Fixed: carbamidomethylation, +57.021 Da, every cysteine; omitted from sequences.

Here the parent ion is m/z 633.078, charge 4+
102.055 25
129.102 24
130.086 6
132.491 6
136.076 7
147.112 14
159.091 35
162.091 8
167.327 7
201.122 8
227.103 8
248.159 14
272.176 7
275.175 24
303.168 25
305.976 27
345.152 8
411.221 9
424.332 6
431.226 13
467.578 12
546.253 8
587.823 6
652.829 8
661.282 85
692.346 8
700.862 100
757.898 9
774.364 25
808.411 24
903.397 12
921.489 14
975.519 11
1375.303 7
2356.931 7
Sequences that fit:
1. (+26.02)-IYGADDIELLPEAQHKAEVYTK - 0.90
Mods: an acetaldehyde adduct on the N-terminus
Matched intensity: 71%
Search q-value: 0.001
Protein's organism: Homo sapiens
Neutral mass: 2528.283 Da
Ion assignments:
147.112: y(1)
248.159: y(2)
411.221: y(3)
975.519: y(8)
587.823: y(10)(2+)
700.862: y(12)(2+)
467.578: y(12)(3+)
303.168: b(2)
431.226: b(4)
546.253: b(5)
661.282: b(6)
774.364: b(7)
903.397: b(8)
129.102: y(1)-H2O
130.086: y(1)-NH3
692.346: y(12)-NH3(2+)
275.175: a(2)
227.103: int(PE)
102.055: imm(E)
136.076: imm(Y)

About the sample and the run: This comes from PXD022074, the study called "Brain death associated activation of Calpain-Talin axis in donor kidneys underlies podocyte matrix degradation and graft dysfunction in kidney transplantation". The material is from Homo sapiens. Recorded for this sample: run type: fraction series; material: kidney cortex biopsy, pooled; fraction: gel slice 07. Cleaved with trypsin. Which instrument? Q Exactive HF.